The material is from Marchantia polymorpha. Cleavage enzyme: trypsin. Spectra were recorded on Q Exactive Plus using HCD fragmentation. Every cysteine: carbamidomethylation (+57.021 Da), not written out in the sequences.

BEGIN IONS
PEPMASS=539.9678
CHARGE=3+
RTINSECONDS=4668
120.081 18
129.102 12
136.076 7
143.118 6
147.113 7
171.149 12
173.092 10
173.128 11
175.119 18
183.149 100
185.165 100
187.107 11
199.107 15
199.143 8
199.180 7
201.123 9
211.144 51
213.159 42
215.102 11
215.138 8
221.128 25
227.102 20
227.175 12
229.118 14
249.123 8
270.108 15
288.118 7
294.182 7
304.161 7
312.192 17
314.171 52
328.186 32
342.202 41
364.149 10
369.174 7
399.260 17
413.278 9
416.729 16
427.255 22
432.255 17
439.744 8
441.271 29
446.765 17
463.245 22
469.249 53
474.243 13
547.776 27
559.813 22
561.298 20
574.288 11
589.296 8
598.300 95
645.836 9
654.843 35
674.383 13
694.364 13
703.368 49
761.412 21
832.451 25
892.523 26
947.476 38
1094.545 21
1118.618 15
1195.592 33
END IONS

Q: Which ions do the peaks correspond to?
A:
120.081 → immonium F
173.128 → SL-CO internal
175.119 → y1
183.149 → LP-CO internal
185.165 → a2
201.123 → SL internal
211.144 → LP internal
213.159 → b2
215.138 → LT internal
221.128 → TF-CO internal
249.123 → TF internal
294.182 → PLT-H2O internal
304.161 → y2
312.192 → PLT internal
364.149 → TFD internal
416.729 → y7++
432.255 → y3
469.249 → y12+++
474.243 → y8++
547.776 → y9++
561.298 → y4
574.288 → PLTFD internal
589.296 → y10-H2O++
598.300 → y10++
645.836 → y11-H2O++
654.843 → y11++
674.383 → y5
694.364 → y12-H2O++
703.368 → y12++
761.412 → y6
832.451 → y7
947.476 → y8
1094.545 → y9
1195.592 → y10

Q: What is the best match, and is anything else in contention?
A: VLPLTFDASLEKER
Match confidence: 0.99